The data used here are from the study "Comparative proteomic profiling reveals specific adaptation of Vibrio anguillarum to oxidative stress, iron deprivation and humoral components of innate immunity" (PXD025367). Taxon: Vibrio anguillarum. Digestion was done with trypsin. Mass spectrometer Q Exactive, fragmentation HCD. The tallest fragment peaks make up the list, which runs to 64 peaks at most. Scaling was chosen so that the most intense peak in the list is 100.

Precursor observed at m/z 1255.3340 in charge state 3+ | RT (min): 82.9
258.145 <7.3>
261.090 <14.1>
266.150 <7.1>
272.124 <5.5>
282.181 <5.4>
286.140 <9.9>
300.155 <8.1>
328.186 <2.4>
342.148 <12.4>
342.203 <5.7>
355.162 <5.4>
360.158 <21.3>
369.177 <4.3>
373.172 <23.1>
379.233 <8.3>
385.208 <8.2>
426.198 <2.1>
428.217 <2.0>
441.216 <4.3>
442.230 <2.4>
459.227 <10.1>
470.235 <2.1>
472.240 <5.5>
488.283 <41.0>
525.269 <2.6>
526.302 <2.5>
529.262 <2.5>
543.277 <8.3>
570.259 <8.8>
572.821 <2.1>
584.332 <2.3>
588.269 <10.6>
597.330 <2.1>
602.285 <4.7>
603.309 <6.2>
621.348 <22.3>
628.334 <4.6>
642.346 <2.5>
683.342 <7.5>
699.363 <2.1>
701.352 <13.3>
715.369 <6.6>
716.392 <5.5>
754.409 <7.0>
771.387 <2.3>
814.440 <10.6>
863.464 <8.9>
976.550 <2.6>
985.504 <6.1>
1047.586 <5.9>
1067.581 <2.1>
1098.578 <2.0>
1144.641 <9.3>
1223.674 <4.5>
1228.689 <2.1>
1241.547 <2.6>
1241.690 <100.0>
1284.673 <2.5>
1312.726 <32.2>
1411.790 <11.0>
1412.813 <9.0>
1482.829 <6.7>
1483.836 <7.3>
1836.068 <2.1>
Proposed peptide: EMVVELLNGLNAELEGVTGVDVAVAPPALFIDLAER (secure)
Chemical formula: C168H275N41O54S
Theoretical neutral mass: 3762.9754 Da
Precursor mass error: +1.3 ppm
Backbone bonds with an ion: 19 of 35
Protein match: Triosephosphate isomerase (tpiA, A0ABD4QYZ7)
Species: Vibrio anguillarum
Precursor neutral mass: 3762.980 Da
Stretches of unproven order: E1-M2, N8-G9, N11-V22, L33-R36
Ion assignments: int GVT at 258.145; b2 at 261.090; int APP at 266.150; int GVD at 272.124; int PAL at 282.181; int EGV at 286.140; int LEG at 300.155; int VVE at 328.186; b3-H2O at 342.148; int VEL at 342.203; b3 at 360.158; int TGVD at 373.172; int PPAL at 379.233; int VDVA at 385.208; int LNAE at 428.217; b4-H2O at 441.216; b4 at 459.227; y4 at 488.283; int PPALF at 526.302; b5-H2O at 570.259; y10^2+ at 572.821; b5 at 588.269; y5 at 603.309; y11^2+ at 621.348; b6-H2O at 683.342; y6-NH3 at 699.363; b6 at 701.352; y6 at 716.392; b7 at 814.440; y7 at 863.464; y8 at 976.550; b9 at 985.504; y9 at 1047.586; b10 at 1098.578; y10 at 1144.641; y11-H2O at 1223.674; y11 at 1241.690; y12 at 1312.726; y13 at 1411.790; y14 at 1482.829; y14 iso1 at 1483.836